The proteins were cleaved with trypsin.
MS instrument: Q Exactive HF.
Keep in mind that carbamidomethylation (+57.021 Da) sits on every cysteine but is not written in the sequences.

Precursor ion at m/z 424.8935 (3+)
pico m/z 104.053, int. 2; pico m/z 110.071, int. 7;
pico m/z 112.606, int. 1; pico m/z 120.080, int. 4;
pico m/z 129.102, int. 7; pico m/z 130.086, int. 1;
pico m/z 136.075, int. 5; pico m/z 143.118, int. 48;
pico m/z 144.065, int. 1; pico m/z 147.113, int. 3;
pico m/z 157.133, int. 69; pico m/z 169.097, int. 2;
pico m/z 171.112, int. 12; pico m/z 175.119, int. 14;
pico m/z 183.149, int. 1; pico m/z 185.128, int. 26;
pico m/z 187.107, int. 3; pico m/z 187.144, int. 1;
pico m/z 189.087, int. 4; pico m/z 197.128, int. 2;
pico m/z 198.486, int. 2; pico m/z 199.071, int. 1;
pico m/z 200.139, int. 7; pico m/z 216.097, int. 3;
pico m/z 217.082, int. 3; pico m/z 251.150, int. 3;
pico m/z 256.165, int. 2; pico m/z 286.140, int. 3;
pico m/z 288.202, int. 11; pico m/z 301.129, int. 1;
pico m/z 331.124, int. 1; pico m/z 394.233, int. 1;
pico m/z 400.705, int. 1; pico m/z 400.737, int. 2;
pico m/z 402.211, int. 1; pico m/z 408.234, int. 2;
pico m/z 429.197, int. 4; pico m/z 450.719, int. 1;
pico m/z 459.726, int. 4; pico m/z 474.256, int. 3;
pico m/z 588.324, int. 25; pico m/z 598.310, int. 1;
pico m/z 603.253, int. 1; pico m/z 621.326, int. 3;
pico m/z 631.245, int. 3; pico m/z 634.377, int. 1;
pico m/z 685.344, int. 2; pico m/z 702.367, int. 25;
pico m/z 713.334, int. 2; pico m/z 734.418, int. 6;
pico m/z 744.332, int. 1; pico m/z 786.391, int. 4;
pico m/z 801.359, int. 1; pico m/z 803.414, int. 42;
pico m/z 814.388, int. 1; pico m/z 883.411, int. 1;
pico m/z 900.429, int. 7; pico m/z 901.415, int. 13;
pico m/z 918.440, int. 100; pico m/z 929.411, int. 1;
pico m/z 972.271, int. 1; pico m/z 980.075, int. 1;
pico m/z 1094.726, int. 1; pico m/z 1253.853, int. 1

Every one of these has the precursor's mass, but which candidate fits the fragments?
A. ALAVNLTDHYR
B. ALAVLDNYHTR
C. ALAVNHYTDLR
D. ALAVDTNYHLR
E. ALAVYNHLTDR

ALAVDTNYHLR, choice D.

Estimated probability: 99%
Annotation: 918.44 = y7+; 157.13 = a2+; 143.12 = int AV-CO; 803.41 = y6+; 185.13 = b2+; 588.32 = y4+; 702.37 = y5+; 175.12 = y1+; 901.42 = y7-NH3+; 171.11 = int AV; 288.20 = y2+; 900.43 = y7-H2O+; 110.07 = imm. H; 136.08 = imm. Y; 786.39 = y6-NH3+; 459.73 = y7++; 189.09 = int DT-CO; 217.08 = int DT; 286.14 = int AVD; 216.10 = int TN; 251.15 = int HL; 408.23 = y3-NH3+; 685.34 = b7+; 256.17 = b3+; 199.07 = int DT-H2O; 402.21 = y6++; 331.12 = int DTN; 450.72 = y7-H2O++; 301.13 = int YH